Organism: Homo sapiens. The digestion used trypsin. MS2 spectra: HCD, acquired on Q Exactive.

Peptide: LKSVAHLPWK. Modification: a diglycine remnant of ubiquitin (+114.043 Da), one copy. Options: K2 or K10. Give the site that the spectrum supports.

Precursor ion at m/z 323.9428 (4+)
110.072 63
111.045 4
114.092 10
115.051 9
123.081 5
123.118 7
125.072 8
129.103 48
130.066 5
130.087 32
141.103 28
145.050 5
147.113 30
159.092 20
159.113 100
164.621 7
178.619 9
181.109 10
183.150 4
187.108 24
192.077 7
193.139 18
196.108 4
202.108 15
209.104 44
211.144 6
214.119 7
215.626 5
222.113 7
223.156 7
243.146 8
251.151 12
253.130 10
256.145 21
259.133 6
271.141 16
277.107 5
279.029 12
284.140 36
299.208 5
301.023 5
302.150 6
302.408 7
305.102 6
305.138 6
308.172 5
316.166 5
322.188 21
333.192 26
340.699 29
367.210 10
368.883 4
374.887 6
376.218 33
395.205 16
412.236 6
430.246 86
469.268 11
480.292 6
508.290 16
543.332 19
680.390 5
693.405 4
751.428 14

Checked against y1 at 147.113, y6 2+ at 376.218 and y3 at 430.246: K2 fits, no fit for K10. The site of modification is K2; the peptide is LK[GG]SVAHLPWK.

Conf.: almost certain, 99%
Marked peaks: 430.246: y3; 110.072: immonium H; 129.103: y1-H2O; 376.218: y6 2+; 130.087: y1-NH3; 147.113: y1; 340.699: y5 2+; 333.192: y2; 322.188: int AHL; 159.092: immonium W; 543.332: y4; 395.205: int SVAH; 751.428: y6; 469.268: y8 2+; 178.619: b2 2+; 412.236: y3-H2O; 316.166: y2-NH3; 308.172: int VAH; 215.626: y3 2+; 680.390: y5